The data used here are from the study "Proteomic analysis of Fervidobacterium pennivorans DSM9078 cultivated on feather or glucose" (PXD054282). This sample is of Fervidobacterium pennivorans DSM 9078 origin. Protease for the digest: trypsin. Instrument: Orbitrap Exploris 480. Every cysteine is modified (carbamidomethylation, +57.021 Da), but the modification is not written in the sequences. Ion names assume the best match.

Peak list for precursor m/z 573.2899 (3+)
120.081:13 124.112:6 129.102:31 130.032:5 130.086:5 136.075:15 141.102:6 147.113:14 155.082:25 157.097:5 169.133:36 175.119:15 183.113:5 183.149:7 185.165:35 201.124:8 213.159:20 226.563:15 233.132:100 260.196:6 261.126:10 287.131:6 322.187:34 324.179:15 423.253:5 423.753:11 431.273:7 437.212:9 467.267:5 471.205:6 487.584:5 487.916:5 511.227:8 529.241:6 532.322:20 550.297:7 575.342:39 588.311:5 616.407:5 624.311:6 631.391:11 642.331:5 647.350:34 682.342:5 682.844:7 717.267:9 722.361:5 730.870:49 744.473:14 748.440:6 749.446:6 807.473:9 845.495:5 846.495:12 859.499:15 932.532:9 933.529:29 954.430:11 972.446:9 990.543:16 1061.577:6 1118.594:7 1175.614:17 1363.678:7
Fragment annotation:
* 120.08 = Imm-F
* 136.08 = Imm-Y
* 175.12 = y1
* 201.12 = a2
* 322.19 = y2
* 324.18 = y5++
* 437.21 = y3
* 511.23 = b4-H2O
* 529.24 = b4
* 550.30 = y4
* 624.31 = b5-H2O
* 647.35 = y5
* 954.43 = b8-H2O
* 972.45 = b8
Peptide: EVYHIQSDVPLDFR [99%]
Calculated mass: 1716.8471 Da
Precursor mass error: +0.4 ppm
Intensity explained: 21%
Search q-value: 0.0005
Protein match: DUF218 domain-containing protein (Ferpe_1901, H9UEK7)
Organism: Fervidobacterium pennivorans
Observed mass: 1716.848 Da
Apparently also in the isolation window: M[Oxidation]IPGMGGAMDLVTGAKR (3+), giving b2 261.13, y4 431.27, y5 532.32, y6 631.39, y7 744.47, y8 859.50, y9 990.54, y10 1061.58, y11 1118.59, y12 1175.61, y14 1363.68